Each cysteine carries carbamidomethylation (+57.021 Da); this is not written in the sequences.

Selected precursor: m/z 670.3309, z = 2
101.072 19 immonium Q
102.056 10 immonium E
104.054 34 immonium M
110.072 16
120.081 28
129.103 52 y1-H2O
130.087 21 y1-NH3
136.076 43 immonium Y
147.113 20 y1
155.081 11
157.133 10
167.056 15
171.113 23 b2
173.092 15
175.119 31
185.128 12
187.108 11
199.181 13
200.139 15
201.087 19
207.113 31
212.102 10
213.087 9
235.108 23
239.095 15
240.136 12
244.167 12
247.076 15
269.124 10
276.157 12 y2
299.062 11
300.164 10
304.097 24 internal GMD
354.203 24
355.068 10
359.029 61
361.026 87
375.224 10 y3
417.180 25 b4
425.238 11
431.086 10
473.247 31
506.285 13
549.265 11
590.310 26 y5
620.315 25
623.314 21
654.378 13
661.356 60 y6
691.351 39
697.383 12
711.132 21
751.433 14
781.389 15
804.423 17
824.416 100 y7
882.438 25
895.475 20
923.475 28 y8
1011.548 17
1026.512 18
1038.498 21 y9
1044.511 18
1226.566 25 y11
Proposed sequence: IGMDVYASQVEK
Confidence: very strong, 99%
Modified residues: none
Elemental formula: C58H94N14O20S
Share of listed intensity explained: 38%
Cleavages seen: 10 of 11
Source protein: Protein-lysine N-methyltransferase EFM4 (EFM4, A0A1D8PHH0)
Protein positions: 176-187
Observed mass: 1338.647 Da
Residues whose order the peaks leave open: S8-Q9

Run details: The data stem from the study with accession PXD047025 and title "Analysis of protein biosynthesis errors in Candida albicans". Origin (species): Candida albicans. Recorded for this sample: strain: T0; genotype: wild type; material: cells; medium: YPD; time: exponential phase (OD 1.0-1.5). Protein cleavage by trypsin. MS/MS acquired on Q Exactive.